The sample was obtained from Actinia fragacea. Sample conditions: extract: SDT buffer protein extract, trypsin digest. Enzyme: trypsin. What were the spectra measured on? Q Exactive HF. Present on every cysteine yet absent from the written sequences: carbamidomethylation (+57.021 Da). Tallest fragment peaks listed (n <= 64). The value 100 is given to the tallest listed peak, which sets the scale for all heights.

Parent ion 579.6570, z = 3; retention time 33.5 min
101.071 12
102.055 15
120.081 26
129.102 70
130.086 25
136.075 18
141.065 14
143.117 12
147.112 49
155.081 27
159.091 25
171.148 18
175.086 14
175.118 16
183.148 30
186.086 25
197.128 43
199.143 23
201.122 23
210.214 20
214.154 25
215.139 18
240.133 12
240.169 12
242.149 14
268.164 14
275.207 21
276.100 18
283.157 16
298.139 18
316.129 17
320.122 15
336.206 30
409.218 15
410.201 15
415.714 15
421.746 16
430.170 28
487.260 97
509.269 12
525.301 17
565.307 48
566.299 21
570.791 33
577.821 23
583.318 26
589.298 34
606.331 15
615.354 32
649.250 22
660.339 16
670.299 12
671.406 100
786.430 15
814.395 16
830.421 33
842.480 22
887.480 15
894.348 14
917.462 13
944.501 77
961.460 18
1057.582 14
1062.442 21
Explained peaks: y1 = 147.112 | y2 = 275.207 | y6 = 671.406 | y6 2+ = 336.206 | y7 = 786.430 | y8 = 887.480 | y9 = 944.501 | y10 = 1057.582 | y11 2+ = 577.821 | y12 2+ = 606.331 | b2 = 242.149 | b6 = 583.318 | y1-H2O = 129.102 | y1-NH3 = 130.086 | b4-H2O = 409.218 | b4-NH3 = 410.201 | b5-NH3 = 509.269 | b6-H2O = 565.307 | a1 = 101.071 | a2 = 214.154 | internal-GPI = 268.164 | internal-PEA = 298.139 | internal-PEAVK = 525.301 | E immonium = 102.055
Top candidate: QLANVGPIGTDPEAVKK (confident)
PTMs: none
Calculated monoisotopic mass: 1735.9468 Da
Matched intensity: 43%
Bond coverage: 10 of 16
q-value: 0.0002
From protein: Nesprin-1-like (LOC116308019, A0A6P8J3K3)
Residues: 9900-9916
Measured neutral mass: 1735.949 Da
Order not fixed by the main ion series: Q1-L2, A3-V5, P12-V15